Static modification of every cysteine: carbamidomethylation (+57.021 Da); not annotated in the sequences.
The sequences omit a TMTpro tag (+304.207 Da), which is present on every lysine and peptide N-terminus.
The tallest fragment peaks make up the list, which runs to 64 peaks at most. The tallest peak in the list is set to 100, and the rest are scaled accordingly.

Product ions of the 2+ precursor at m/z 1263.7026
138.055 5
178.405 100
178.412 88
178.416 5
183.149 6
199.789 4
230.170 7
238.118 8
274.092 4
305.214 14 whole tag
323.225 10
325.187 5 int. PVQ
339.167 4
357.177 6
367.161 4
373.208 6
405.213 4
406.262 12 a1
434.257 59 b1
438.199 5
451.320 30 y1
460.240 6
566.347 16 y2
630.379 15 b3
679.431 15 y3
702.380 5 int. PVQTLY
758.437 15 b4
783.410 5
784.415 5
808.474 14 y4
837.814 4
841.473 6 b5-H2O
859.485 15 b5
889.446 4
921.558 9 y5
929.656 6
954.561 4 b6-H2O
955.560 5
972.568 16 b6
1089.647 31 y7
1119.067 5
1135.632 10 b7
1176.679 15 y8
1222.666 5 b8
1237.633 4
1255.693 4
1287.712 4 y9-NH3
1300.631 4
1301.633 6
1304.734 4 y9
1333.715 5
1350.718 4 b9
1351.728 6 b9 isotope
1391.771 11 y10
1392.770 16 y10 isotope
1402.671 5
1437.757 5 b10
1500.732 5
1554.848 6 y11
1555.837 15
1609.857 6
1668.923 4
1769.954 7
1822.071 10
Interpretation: EPVQTLYSQSPALELDK (99%)
PTMs: only the fixed ones; Formula: C101[13C]14H186N22[15N]4O36; Share of listed intensity explained: 49%; Cleavages seen: 14 of 16; Source protein: Nuclear receptor-binding protein (NRBP1, Q9UHY1); Organism: Homo sapiens; Observed mass: 2525.391 Da

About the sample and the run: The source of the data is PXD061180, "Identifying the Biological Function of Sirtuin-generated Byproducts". Species of origin: Homo sapiens. Conditions of this sample: strain: HCT116; material: cell lysate; extract: soluble fraction after 48-58 °C heat gradient; multiplexed treatments: water control, O-acetyl-ADP-ribose, ADP-ribose, nicotinamide, NAD, AMP (1 mM each). The enzyme used for digestion was trypsin. Spectra from Orbitrap Fusion Lumos, fragmentation method HCD.